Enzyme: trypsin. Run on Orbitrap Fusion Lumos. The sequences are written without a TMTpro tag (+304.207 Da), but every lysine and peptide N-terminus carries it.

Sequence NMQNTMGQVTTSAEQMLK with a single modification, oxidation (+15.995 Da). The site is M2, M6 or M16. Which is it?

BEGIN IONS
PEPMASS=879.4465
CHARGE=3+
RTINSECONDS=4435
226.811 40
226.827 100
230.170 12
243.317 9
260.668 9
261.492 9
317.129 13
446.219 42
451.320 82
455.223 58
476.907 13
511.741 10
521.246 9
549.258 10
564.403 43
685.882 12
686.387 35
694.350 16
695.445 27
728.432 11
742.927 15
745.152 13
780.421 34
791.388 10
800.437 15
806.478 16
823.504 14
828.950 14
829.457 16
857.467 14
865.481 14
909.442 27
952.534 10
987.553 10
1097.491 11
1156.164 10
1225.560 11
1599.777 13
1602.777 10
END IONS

ion(s): b3 at 694.350 and b5 at 909.442 | fits: M2 | does not fit: M6. Judged by b3 at 694.350, y3 at 695.445 and b5 at 909.442, the fit is to M2 and not to M16. M2 is the site: NM(ox)QNTMGQVTTSAEQMLK.

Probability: 99%
Ions assigned: y1 (451.320), y2 (564.403), y3 (695.445), b5 (909.442), b3 (694.350), y4-NH3 (806.478), y4 (823.504), internal MGQ (317.129), b7 (1097.491), b8 (1225.560), y5 (952.534)